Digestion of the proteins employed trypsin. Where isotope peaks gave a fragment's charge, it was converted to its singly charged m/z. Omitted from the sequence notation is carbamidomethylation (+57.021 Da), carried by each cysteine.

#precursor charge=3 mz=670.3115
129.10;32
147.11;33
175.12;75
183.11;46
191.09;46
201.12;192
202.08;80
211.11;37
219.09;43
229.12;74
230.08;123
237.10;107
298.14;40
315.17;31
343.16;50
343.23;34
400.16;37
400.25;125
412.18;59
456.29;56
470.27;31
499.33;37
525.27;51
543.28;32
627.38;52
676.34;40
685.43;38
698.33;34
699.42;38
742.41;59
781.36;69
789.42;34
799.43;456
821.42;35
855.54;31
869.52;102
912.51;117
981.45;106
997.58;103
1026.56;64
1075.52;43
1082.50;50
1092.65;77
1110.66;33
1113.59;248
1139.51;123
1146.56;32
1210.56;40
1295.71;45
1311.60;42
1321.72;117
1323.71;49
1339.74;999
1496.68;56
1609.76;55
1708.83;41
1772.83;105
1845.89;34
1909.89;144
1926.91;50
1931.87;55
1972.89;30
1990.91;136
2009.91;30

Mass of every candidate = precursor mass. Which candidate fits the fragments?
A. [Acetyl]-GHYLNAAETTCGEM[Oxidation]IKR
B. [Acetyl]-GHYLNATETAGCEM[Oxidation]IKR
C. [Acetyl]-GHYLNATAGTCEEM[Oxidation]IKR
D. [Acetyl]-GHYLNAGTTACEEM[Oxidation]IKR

Answer: C ([Acetyl]-GHYLNATAGTCEEM[Oxidation]IKR). Matches (b and y ions) = 9 for A, 10 for B, 14 for C and 11 for D.

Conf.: probable, 85%
Assignments:
1909.89	y16+
1139.51	y9+
237.10	b2+
981.45	y7+
1772.83	y15+
175.12	y1+
781.36	b7-H2O+
1496.68	y13+
1609.76	y14+
1082.50	y8+
1075.52	y9-CH4SO+
219.09	b2-H2O+
1311.60	y11+
1708.83	y15-CH4SO+
1210.56	y10+
400.16	b3+
821.42	y6+
698.33	b6+
1845.89	y16-CH4SO+
1146.56	y10-CH4SO+